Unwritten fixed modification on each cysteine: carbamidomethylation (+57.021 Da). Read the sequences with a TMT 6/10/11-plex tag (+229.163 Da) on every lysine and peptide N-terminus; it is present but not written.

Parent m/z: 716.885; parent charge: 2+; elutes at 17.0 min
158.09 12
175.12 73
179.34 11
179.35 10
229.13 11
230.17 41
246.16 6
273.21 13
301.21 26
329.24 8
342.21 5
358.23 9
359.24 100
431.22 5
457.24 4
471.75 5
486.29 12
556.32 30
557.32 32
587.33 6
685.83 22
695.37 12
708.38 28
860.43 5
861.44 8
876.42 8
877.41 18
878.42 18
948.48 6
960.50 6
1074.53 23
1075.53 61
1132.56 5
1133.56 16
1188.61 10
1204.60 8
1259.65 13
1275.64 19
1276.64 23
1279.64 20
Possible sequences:
- AGQTEGSVDLAR, near certain, 99%
Chemical formula: C56[13C]4H102N17[15N]O22; Explained intensity: 55%; Cleavages seen: 8 of 11; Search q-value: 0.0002; Source protein: Riboflavin biosynthesis protein RibBA (ribBA, A0A6M4X8P4); Protein positions: 141-152; Protein's organism: Oceanidesulfovibrio marinus; Measured neutral mass: 1431.755 Da; Order taken from the database: E5-S7, V8-D9
Peak assignments: y1-NH3 at 158.09, y1 at 175.12, y2-NH3 at 229.13, whole tag at 230.17, y2 at 246.16, a1 at 273.21, b1 at 301.21, y3-NH3 at 342.21, b2 at 358.23, y3 at 359.24, y4-NH3 at 457.24, b3 at 486.29, b4 at 587.33, b7 at 860.43, b9 at 1074.53, y10 at 1075.53, y11 at 1132.56

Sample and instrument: Sample species: Oceanidesulfovibrio marinus. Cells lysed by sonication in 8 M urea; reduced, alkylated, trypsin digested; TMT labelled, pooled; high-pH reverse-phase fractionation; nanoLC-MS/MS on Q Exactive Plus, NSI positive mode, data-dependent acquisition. Enzyme used for proteolysis: trypsin. MS2 spectra: HCD, acquired on Q Exactive Plus.